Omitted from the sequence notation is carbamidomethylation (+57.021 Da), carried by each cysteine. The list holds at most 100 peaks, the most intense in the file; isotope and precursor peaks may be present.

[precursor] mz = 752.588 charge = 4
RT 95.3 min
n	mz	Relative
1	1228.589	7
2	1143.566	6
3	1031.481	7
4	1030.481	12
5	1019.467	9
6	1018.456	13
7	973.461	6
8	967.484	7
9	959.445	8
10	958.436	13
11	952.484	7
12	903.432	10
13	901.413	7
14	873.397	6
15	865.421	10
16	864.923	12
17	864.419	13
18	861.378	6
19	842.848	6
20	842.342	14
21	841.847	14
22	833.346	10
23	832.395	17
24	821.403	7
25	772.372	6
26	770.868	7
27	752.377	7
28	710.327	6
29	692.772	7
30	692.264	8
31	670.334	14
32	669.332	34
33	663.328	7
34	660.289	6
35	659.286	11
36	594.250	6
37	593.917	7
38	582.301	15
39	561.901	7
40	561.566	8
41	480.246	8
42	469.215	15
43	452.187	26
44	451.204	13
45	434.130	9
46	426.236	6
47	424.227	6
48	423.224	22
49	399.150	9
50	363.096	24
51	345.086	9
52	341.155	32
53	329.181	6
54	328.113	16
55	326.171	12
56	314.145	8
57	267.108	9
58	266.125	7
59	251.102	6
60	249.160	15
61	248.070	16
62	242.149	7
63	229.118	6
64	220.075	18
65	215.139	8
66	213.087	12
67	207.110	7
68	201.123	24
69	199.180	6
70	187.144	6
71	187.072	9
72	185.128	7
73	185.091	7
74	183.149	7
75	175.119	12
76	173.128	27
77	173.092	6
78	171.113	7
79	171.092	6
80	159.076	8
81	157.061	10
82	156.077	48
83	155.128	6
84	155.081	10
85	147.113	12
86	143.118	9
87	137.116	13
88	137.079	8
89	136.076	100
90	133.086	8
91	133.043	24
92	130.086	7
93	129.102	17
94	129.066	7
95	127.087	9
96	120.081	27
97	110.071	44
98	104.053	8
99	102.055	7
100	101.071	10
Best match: CSDAAGYPHATHDLEGPPLDAYSIQGQH (confident, 99%)
PTMs: only the fixed ones
Elemental formula: C129H187N37O45S
Calculated mass: 3006.3202 Da
Intensity explained: 65%
Backbone bonds with an ion: 13 of 27
Protein: Poly(rC)-binding protein 1 (PCBP1, Q15365)
Location: 201-228
Organism: Homo sapiens
Measured neutral mass: 3006.323 Da
Peak identities: 156.077 y1, 341.155 y3, 469.215 y4, 582.301 y5, 669.332 y6, 832.395 y7, 903.432 y8, 1018.456 y9, 1228.589 y11, 663.328 y12(2+), 248.070 b2, 363.096 b3, 434.130 b4, 841.847 b16(2+), 561.566 b16(3+), 593.917 b17(3+), 266.125 y2-H2O, 267.108 y2-NH3, 451.204 y4-H2O, 452.187 y4-NH3, 345.086 b3-H2O, 133.043 a1, 220.075 a2, 127.087 internal GP-CO, 129.066 internal AG, 155.081 internal GP, 159.076 internal DA-CO, 173.092 internal AT, 173.128 internal SI-CO, 187.072 internal DA, 201.123 internal SI, 229.118 internal DL, 242.149 internal IQ, 251.102 internal YS, 314.145 internal QGQ, 326.171 internal PLD, 329.181 internal SIQ, 423.224 internal PPLD, 659.286 internal PHATHD, 101.071 imm. Q, 102.055 imm. E, 110.071 imm. H, 136.076 imm. Y, 137.079 imm. Y isotope, 424.227 internal PPLD isotope, 561.901 b16(3+) isotope, 594.250 b17(3+) isotope, 660.289 internal PHATHD isotope, 670.334 y6 isotope, 842.342 b16(2+) isotope, 842.848 b16(2+) 2nd isotope, 1019.467 y9 isotope

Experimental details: The sample originates from Homo sapiens. Sample details: material: breast tumour tissue (FFPE) spiked with super-SILAC mix. Fragment ions were generated by HCD.